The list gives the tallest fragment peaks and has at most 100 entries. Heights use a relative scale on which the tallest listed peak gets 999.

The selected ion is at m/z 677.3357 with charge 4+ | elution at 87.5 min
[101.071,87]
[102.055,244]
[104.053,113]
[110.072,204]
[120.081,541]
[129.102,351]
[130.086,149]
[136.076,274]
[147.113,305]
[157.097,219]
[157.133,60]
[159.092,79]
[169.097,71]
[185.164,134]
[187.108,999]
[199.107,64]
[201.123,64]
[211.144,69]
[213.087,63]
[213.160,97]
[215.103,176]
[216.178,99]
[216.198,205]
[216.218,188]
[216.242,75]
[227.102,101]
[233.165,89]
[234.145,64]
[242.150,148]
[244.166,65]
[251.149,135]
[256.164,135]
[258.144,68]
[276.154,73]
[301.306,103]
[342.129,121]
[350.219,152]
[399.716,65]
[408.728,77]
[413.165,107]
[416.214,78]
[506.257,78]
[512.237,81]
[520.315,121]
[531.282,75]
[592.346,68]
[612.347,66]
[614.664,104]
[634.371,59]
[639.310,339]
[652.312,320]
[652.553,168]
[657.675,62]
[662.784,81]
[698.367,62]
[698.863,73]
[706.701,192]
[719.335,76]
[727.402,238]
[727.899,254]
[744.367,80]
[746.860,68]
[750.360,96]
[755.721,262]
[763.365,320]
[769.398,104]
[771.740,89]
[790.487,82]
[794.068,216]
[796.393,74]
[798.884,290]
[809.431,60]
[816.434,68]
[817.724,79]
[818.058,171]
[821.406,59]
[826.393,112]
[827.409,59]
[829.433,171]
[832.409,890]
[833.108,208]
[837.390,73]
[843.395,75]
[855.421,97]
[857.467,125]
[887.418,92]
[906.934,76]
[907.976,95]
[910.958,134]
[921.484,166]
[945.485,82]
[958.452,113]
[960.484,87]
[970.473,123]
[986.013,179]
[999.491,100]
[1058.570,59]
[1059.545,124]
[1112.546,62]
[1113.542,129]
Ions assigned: 147.113 y1 +K, 276.154 y2 +E, 639.310 y5 +PEH, 763.365 y14²⁺, 798.884 y15²⁺ +A, 855.421 y16²⁺ +L, 970.473 y18²⁺ +ET, 817.724 y23³⁺, 157.097 b2 +GV, 256.164 b3 +V, 130.086 y1-NH3, 258.144 y2-H2O, 129.102 a2, 102.055 E immonium, 110.072 H immonium, 818.058 y23³⁺+i
Likeliest peptide: GVVPEDAVETLAGSLGTREADPEHEK, 0.90
Chemical formula: C114H184N32O44 | Matched intensity: 22% | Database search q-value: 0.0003 | Precursor neutral mass: 2705.314 Da

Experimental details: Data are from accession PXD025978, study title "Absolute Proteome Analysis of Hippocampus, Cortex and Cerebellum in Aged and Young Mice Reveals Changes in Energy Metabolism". Source organism: Mus musculus. Sample details: strain: C57BL/10J; extract: SDS lysate, MED FASP LysC and trypsin digest. Digestion of the proteins employed trypsin. Instrument: Q Exactive HF (fragmentation by HCD).